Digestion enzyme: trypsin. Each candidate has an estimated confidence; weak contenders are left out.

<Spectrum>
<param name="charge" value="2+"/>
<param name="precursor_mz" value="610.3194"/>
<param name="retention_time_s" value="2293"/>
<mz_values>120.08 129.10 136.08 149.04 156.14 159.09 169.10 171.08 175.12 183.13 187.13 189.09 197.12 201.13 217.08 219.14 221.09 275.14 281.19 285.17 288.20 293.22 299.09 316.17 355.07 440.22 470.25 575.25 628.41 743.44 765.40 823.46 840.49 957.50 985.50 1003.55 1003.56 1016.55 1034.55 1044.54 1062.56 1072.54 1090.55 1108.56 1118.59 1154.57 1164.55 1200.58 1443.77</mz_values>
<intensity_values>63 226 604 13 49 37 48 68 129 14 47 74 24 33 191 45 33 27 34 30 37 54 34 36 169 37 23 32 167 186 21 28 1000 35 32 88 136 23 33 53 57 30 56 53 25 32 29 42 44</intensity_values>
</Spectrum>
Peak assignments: 175.12 [y1] | 288.20 [y2] | 628.41 [y5] | 743.44 [y6] | 840.49 [y7] | 1003.56 [y8] | 1118.59 [y9] | 217.08 [b2] | 823.46 [y7-NH3] | 189.09 [a2] | 440.22 [int. PDNL] | 136.08 [Imm-Y]
Peptide call: TDYPDNLILR (almost certain, 99%)
Modifications: none
Precursor error: -0.2 ppm
Cleavages seen: 7 of 9
Residues the ladder does not order: N6-I8